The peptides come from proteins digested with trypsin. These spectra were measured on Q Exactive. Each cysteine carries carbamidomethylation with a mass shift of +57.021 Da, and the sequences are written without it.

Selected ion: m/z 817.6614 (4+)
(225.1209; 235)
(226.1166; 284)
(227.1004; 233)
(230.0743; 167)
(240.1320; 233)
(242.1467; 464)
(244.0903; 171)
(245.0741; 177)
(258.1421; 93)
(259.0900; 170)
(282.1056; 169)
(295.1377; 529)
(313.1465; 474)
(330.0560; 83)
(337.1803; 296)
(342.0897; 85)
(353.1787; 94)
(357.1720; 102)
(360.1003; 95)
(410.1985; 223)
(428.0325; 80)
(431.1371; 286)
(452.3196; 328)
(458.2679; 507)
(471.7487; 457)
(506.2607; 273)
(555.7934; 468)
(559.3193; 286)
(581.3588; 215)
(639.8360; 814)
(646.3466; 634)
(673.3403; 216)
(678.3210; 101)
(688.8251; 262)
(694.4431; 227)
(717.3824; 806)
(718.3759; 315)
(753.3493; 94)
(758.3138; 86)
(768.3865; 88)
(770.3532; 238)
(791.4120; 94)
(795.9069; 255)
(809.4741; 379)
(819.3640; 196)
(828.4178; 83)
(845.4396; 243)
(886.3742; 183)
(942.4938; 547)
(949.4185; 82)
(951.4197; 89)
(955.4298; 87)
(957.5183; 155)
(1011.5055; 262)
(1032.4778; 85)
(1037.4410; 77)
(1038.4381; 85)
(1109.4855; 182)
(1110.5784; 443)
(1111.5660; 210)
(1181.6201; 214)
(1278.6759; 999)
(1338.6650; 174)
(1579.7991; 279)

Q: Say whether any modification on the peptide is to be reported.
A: Yes. Mods: phosphorylation on S21.

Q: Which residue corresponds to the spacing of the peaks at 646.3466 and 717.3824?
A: The distance between the peaks is 71.0358, which fits the residue mass of alanine (A), 71.0371.

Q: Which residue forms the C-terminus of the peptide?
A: It is arginine (R).

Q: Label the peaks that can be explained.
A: y4 at 458.2679; y5 at 559.3193; y6 at 646.3466; y7 at 717.3824; y8 at 845.4396; y9 at 942.4938; y9^2 at 471.7487; y10 at 1109.4855; y13^2 at 688.8251; b2 at 242.1467; b3 at 357.1720; b8 at 886.3742; b14 at 1579.7991; y8-NH3 at 828.4178; y10-H3PO4 at 1011.5055; y10-H3PO4^2 at 506.2607; y11-H3PO4 at 1110.5784; y11-H3PO4^2 at 555.7934; y12-H3PO4 at 1181.6201; y13-H3PO4 at 1278.6759; y13-H3PO4^2 at 639.8360; y16-H3PO4^2 at 795.9069; y19-H3PO4^2 at 957.5183; b2-NH3 at 225.1209; internal-QP at 226.1166; internal-EK-H2O at 240.1320; internal-QD at 244.0903; internal-DE at 245.0741; internal-EK at 258.1421; internal-PSQ-H2O at 295.1377; internal-PSQ at 313.1465; internal-DDE-H2O at 342.0897; internal-DDE at 360.1003; internal-PSQP at 410.1985; internal-DDEA at 431.1371; internal-KPLL at 452.3196

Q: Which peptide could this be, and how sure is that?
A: LQDDEAVDIEKPLLPSQPAVS[+79.9663]PQASTPVSR
Match probability: 99%

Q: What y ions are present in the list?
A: y4, y5, y6, y7, y8, y9, y10 and y13.

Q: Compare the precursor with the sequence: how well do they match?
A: Compared with the calculated m/z (817.6591), the error amounts to +2.9 ppm.